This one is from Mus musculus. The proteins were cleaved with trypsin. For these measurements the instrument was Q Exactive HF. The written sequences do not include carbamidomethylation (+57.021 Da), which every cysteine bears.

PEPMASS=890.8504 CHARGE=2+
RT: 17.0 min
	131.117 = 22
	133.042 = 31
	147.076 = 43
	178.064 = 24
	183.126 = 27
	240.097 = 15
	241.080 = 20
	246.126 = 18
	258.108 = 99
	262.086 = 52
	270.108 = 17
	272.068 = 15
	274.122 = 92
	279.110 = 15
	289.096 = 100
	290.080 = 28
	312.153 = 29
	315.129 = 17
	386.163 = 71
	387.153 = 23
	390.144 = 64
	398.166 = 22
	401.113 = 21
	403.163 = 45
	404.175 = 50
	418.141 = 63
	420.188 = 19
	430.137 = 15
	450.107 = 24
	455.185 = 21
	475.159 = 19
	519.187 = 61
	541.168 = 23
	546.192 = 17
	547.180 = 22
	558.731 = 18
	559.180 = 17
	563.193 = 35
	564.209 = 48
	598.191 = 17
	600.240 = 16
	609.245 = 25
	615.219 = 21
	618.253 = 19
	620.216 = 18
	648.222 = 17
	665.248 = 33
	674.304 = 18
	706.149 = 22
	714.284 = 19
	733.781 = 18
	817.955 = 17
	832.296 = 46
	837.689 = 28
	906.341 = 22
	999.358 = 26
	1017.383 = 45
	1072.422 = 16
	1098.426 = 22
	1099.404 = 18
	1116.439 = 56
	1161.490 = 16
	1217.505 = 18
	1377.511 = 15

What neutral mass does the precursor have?
1779.686 Da, which is the difference m/z − 1.00728 multiplied by 2.

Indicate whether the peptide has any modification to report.
None.

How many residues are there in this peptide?
16 amino acid residues.

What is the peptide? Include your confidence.
  LCECGPDGQVTCQEGA - near certain, 99%

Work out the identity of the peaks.
133.042	immonium C(cam)
147.076	y2
246.126	a2
258.108	y3-H2O
262.086	internal TC
270.108	internal GPD
272.068	internal CE-H2O
274.122	b2
289.096	internal CQ
290.080	internal CE
315.129	internal QEG
386.163	y4-H2O
387.153	y4-NH3
390.144	internal TCQ
398.166	internal PDGQ
403.163	b3
404.175	y4
418.141	internal CQE
430.137	internal CGPD
450.107	internal CEC
475.159	internal CQEG
519.187	internal TCQE
546.192	y5-H2O
547.180	y5-NH3
563.193	b4
564.209	y5
620.216	b5
648.222	y6-NH3
665.248	y6
832.296	b7
999.358	b9-H2O
1017.383	b9
1098.426	b10-H2O
1099.404	b10-NH3
1116.439	b10
1161.490	y11
1217.505	b11
1377.511	b12